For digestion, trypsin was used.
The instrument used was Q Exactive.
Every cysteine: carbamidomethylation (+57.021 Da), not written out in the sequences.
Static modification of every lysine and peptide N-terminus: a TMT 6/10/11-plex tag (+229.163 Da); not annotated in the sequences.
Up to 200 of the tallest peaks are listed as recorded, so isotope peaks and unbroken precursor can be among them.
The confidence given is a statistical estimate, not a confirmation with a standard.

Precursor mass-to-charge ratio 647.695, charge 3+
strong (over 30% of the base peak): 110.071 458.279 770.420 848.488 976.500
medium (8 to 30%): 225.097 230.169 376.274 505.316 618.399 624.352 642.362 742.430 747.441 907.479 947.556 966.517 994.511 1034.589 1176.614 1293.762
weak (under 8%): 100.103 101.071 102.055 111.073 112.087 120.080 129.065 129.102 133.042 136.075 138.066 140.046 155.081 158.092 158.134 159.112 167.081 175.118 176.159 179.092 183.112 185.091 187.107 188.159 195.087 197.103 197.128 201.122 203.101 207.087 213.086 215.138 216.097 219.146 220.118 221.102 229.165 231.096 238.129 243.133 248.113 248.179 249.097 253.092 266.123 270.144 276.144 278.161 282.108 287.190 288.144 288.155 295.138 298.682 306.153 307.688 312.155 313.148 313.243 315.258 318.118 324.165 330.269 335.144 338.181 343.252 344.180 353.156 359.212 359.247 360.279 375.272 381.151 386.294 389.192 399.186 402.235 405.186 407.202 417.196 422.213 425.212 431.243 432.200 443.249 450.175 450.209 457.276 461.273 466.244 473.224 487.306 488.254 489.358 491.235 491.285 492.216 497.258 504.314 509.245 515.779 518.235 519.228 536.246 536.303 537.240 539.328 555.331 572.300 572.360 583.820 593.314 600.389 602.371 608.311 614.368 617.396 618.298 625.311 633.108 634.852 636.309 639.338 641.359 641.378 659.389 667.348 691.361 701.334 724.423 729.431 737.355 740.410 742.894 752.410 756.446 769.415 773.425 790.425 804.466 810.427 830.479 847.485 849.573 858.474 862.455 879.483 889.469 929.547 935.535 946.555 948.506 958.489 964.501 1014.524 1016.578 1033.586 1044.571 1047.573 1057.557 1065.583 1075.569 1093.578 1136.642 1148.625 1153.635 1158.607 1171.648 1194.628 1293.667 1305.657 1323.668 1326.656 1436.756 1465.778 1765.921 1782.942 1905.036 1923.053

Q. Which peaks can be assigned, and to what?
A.
m/z 376.274: y1
m/z 505.316: y2
m/z 618.399: y3
m/z 747.441: y4
m/z 848.488: y5
m/z 947.556: y6
m/z 1034.589: y7
m/z 1171.648: y8
m/z 343.252: b1
m/z 458.279: b2
m/z 555.331: b3
m/z 642.362: b4
m/z 770.420: b5
m/z 907.479: b6
m/z 994.511: b7
m/z 1093.578: b8
m/z 1194.628: b9
m/z 1323.668: b10
m/z 1436.756: b11
m/z 359.247: y1-NH3
m/z 487.306: y2-H2O
m/z 600.389: y3-H2O
m/z 729.431: y4-H2O
m/z 830.479: y5-H2O
m/z 929.547: y6-H2O
m/z 1016.578: y7-H2O
m/z 1153.635: y8-H2O
m/z 1465.778: y11-H2O
m/z 624.352: b4-H2O
m/z 752.410: b5-H2O
m/z 889.469: b6-H2O
m/z 976.500: b7-H2O
m/z 1075.569: b8-H2O
m/z 1176.614: b9-H2O
m/z 1305.657: b10-H2O
m/z 315.258: a1
m/z 614.368: a4
m/z 742.430: a5
m/z 879.483: a6
m/z 966.517: a7
m/z 1065.583: a8
m/z 159.112: int(SV-CO)
m/z 167.081: int(PS-H2O)
m/z 183.112: int(VT-H2O)
m/z 185.091: int(PS)
m/z 187.107: int(SV)
m/z 197.103: int(HS-CO)
m/z 201.122: int(VT)
m/z 203.101: int(TE-CO)
m/z 207.087: int(HS-H2O)
m/z 213.086: int(DP)
m/z 215.138: int(EL-CO)
m/z 216.097: int(SQ)
m/z 225.097: int(HS)
m/z 231.096: int(TE)
m/z 238.129: int(QH-CO)
m/z 243.133: int(EL)
m/z 266.123: int(QH)
m/z 270.144: int(SVT-H2O)
m/z 288.155: int(SVT)
m/z 295.138: int(PSQ-H2O)
m/z 306.153: int(HSV-H2O)
m/z 313.148: int(PSQ)
m/z 324.165: int(HSV)
m/z 335.144: int(SQH-H2O)
m/z 344.180: int(TEL)
m/z 353.156: int(SQH)
m/z 417.196: int(SVTE)
m/z 425.212: int(HSVT)
m/z 443.249: int(VTEL)
m/z 450.209: int(PSQH)
m/z 473.224: int(TELE)
m/z 537.240: int(PSQHS)
m/z 636.309: int(PSQHSV)
m/z 101.071: imm(Q)
m/z 102.055: imm(E)
m/z 110.071: imm(H)
m/z 230.169: intact tag
m/z 111.073: imm(H) M+1

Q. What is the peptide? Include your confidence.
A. IDPSQHSVTELEK
Reliability: 99%
Alternatives: none found